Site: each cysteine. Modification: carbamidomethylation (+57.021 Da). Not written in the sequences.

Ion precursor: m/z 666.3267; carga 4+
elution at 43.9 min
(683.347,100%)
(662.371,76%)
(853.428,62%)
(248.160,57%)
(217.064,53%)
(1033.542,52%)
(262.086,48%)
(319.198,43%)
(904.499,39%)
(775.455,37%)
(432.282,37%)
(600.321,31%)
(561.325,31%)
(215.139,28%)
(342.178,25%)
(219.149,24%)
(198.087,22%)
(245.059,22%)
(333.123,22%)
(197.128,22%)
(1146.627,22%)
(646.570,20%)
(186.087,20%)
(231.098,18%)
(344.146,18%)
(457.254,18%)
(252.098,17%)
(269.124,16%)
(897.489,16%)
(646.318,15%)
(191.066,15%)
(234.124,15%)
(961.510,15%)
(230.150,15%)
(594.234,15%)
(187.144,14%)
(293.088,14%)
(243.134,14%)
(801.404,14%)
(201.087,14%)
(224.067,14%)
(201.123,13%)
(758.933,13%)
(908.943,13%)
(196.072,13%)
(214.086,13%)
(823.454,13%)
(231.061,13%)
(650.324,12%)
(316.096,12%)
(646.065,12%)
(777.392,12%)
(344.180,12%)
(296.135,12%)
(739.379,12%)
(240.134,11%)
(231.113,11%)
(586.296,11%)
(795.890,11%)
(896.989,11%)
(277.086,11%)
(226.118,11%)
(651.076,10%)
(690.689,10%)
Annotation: 186.09 internal-NA; 187.14 internal-LT-28; 197.13 internal-LT-18; 198.09 b2-64; 215.14 internal-LT; 230.15 y2-18; 231.10 internal-TE; 243.13 internal-LE; 245.06 b2-17; 248.16 y2; 262.09 b2; 269.12 b3-64; 277.09 internal-M[Oxidation]E; 316.10 b3-17; 319.20 y3; 333.12 b3; 344.18 internal-ELT; 432.28 y4; 561.33 y5; 594.23 b5; 650.32 p-64^4+; 662.37 y6; 739.38 y18^3+; 758.93 y13^2+; 775.46 y7; 777.39 y19^3+; 823.45 y14^2+; 896.99 y15^2+; 897.49 y15^2+ isotope; 904.50 y8; 961.51 y16^2+; 1033.54 y9; 1146.63 y10
Interpretation: M[Oxidation]NANFM[Oxidation]EFEKNKLEELTELATK, probability 0.99
Mods: oxidation on M1 and oxidation on M6
Theoretical neutral mass: 2661.2666 Da
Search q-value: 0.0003
Protein match: Citrate synthase (Cthe_3027, A3DJU4)
Position in protein: 2-23
Protein's organism: Acetivibrio thermocellus
Measured neutral mass: 2661.278 Da
Residues whose order the peaks leave open: M1-N2, K10-K12, T21-K22

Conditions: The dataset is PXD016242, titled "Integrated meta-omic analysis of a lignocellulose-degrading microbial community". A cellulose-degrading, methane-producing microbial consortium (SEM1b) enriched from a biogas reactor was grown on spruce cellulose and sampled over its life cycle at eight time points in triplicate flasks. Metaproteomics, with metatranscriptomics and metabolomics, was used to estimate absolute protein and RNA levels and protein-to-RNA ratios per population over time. Recorded for this sample: organism: SEM1b microbial consortium (Ruminiclostridium thermocellum, Coprothermobacter proteolyticus, Methanothermobacter thermautotrophicus and others); material: cells from culture; medium: spruce cellulose medium; time: 23 h. Peptides were produced with trypsin as the protease. Instrument = Q Exactive; fragmentation = HCD.